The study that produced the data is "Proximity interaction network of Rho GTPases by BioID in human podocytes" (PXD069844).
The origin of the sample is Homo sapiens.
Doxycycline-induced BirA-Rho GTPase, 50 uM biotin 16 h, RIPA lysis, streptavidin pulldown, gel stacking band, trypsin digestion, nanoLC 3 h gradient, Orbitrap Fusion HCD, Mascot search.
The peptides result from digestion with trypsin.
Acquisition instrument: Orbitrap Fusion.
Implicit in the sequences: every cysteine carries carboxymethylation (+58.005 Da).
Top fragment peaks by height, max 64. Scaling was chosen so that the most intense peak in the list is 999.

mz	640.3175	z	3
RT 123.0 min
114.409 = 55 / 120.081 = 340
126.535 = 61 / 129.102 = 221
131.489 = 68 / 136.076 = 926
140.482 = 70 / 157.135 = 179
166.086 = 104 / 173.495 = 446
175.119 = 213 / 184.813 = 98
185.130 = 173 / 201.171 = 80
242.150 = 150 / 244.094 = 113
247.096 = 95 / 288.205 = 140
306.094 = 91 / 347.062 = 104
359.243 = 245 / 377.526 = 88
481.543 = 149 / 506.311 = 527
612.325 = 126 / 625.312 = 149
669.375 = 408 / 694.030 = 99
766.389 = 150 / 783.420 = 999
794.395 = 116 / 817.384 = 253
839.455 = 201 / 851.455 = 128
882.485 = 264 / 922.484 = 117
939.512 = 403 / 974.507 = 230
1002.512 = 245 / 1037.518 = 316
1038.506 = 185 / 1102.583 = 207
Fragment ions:
* 175.119 = y1
* 288.205 = y2
* 359.243 = y3
* 506.311 = y4
* 669.375 = y5
* 783.420 = y6
* 882.485 = y7
* 939.512 = y8
* 1102.583 = y9
* 625.312 = y10^2+
* 185.130 = b2
* 817.384 = b7
* 766.389 = y6-NH3
* 922.484 = y8-NH3
* 157.135 = a2
* 244.094 = internal QD
* 120.081 = immonium F
* 136.076 = immonium Y
Peptide: IAQDLEM[+15.9949]YGVNYFAIR
Match probability: 99%
Modified residues: oxidation on M7; Calculated monoisotopic mass: 1917.9295 Da; Precursor mass error: +0.6 ppm; Matched intensity: 62%; Protein: Merlin (NF2, P35240); Protein positions: 210-225; Taxon: Homo sapiens; Measured neutral mass: 1917.931 Da